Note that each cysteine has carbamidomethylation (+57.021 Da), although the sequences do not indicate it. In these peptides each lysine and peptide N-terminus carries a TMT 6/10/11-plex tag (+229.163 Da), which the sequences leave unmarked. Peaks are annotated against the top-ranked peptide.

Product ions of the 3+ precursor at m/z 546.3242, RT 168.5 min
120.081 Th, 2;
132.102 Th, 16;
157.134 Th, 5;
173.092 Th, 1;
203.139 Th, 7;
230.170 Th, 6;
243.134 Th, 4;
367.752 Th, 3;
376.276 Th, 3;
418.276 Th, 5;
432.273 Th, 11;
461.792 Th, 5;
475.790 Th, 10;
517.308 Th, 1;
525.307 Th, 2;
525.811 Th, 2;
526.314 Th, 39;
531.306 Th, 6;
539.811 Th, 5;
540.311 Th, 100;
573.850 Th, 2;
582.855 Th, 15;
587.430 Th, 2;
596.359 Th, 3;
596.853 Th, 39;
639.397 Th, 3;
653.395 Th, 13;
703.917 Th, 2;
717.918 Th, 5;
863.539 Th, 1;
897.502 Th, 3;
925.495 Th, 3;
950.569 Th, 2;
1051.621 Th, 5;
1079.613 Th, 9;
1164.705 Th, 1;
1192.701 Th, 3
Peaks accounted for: y1 at 132.102, y2 at 203.139, b1 at 587.430, b2^2 at 367.752, b3 at 863.539, b3^2 at 432.273, b4 at 950.569, b4^2 at 475.790, b5 at 1079.613, b5^2 at 540.311, b6 at 1192.701, b6^2 at 596.853, b7^2 at 653.395, b8^2 at 717.918, b5-H2O^2 at 531.306, a5 at 1051.621, a6 at 1164.705, internal-EI at 243.134, F immonium at 120.081, intact tag at 230.170
Hits:
- KFESEILEAI, high
Mods: only the fixed ones; Formula: C70[13C]8H127N13[15N]2O22; Monoisotopic mass: 1635.9489 Da; Error: +1.1 ppm; Explained intensity: 72%; Source protein: ATP-dependent RNA helicase A (DHX9, Q08211); Position in protein: 392-401; Organism: Homo sapiens; Neutral mass: 1635.951 Da; Termini: one end was not made by the enzyme

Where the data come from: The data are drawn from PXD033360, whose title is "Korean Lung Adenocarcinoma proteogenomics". The sample analysed here came from Homo sapiens. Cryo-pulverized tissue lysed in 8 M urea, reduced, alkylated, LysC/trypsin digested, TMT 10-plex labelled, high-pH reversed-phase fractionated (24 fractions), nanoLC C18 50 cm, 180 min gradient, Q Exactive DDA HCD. Sample details: material: lung tissue; clinical group: never-smoker lung adenocarcinoma without EGFR or ALK alteration; extract: tryptic peptides, high-pH reversed-phase fraction, global proteome; fraction: 16. Proteins were digested with trypsin. Acquisition details: instrument Q Exactive, fragmentation HCD.